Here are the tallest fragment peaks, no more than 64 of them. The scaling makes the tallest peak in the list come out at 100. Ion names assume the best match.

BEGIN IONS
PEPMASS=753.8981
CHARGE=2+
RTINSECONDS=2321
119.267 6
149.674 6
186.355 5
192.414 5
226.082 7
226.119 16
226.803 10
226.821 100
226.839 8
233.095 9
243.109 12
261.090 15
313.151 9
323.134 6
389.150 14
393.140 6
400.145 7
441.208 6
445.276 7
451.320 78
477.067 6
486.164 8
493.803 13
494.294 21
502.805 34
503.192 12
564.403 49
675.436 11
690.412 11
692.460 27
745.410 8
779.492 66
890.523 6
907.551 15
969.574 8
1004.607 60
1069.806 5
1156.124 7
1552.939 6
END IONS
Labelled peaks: internal-PQ = 226.12, a(2)+ = 233.10, internal-QN = 243.11, b(2)+ = 261.09, internal-PQS = 313.15, b(3)+ = 389.15, internal-PQSQ = 441.21, y(5)-H2O++ = 445.28, y(1)+ = 451.32, b(4)-NH3+ = 486.16, y(6)-H2O++ = 493.80, y(6)-NH3++ = 494.29, y(6)++ = 502.81, b(4)+ = 503.19, y(2)+ = 564.40, y(3)-NH3+ = 675.44, y(3)+ = 692.46, y(4)+ = 779.49, y(5)-NH3+ = 890.52, y(5)+ = 907.55, y(6)+ = 1004.61
Proposed sequence: MEQNPQSQLK[TMTpro]
Match confidence: very strong, 99%
Mods: a TMTpro tag on K10; Bonds covered: 8 of 9; Observed mass: 1505.782 Da

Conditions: Cleaved with trypsin. The experiment used Orbitrap Fusion Lumos as its mass spectrometer.